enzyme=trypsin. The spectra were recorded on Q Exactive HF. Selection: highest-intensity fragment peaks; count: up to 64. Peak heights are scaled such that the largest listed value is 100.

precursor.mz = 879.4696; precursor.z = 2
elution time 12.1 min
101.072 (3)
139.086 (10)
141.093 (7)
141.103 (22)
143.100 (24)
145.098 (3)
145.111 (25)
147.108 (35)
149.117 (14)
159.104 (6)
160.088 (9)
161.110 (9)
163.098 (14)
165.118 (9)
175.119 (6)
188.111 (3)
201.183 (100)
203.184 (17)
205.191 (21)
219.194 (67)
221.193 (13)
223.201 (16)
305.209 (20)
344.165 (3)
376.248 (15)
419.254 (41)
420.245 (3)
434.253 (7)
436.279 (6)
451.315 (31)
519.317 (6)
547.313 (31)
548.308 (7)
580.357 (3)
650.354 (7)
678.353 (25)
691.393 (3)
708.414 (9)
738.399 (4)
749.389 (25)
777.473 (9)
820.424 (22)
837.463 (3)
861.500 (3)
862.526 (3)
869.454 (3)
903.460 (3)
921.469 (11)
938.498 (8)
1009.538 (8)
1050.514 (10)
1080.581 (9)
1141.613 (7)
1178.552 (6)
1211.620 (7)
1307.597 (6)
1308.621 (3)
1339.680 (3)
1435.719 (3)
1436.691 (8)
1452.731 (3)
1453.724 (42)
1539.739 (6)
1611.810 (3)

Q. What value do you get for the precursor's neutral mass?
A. 1756.925 Da, from (m/z − 1.00728) × 2.

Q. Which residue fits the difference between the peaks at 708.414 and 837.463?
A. Here the gap is 129.049, a match for glutamate (E) with its residue mass of 129.043.

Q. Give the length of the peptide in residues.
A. Length: 10 residues.

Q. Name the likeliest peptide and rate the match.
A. [iTRAQ8plex]-NQMAATEQEK[iTRAQ8plex] - 99%

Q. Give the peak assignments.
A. 101.072 is immonium Q, 305.209 is whole tag, 419.254 is b1+, 451.315 is y1+, 519.317 is a2+, 547.313 is b2+, 580.357 is y2+, 650.354 is a3+, 678.353 is b3+, 691.393 is y3-NH3+, 708.414 is y3+, 749.389 is b4+, 820.424 is b5+, 837.463 is y4+, 903.460 is b6-H2O+, 921.469 is b6+, 938.498 is y5+, 1009.538 is y6+, 1050.514 is b7+, 1080.581 is y7+, 1211.620 is y8+, 1307.597 is b9+, 1339.680 is y9+

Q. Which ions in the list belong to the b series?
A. b1, b2, b3, b4, b5, b6, b7 and b9.

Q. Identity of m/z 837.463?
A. The peak at m/z 837.463 is the ion y4+, which here means the last 4 residues (EQEK), charge 1+.